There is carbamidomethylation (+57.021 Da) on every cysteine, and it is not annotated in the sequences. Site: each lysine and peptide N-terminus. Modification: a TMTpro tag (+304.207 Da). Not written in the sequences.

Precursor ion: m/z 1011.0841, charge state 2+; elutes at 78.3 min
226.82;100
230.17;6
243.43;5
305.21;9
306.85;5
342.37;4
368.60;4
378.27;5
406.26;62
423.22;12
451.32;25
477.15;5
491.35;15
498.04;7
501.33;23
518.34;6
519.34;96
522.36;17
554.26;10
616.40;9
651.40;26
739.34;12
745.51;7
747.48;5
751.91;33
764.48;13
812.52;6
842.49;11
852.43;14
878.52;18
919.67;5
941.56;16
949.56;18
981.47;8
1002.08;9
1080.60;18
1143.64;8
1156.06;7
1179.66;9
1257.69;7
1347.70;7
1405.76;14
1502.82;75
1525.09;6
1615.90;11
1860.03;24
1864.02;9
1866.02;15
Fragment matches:
451.32: y1
522.36: y2
651.40: y3
764.48: y4
878.52: y5
949.56: y6
1080.60: y7
1179.66: y8
1405.76: y10
1502.82: y11
751.91: y11++
1615.90: y12
406.26: b1
519.34: b2
616.40: b3
842.49: b5
941.56: b6
1143.64: b8
1257.69: b9
501.33: b2-H2O
378.27: a1
491.35: a2
1002.08: p-H2O++
423.22: internal-PPEV
554.26: internal-PPEVM
305.21: whole tag
Leading candidate: TLPPEVMANIEAK
Estimated confidence: almost certain
Lower-ranked matches: none in contention
Mods: only the fixed ones; Monoisotopic mass: 2020.1524 Da; Precursor mass error: +0.6 ppm; Share of listed intensity explained: 68%; Bonds covered: 11 of 12; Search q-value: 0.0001; Order not shown by the fragments: P4-E5

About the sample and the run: The peptides come from proteins digested with trypsin. The peptides were measured on Orbitrap Fusion Lumos.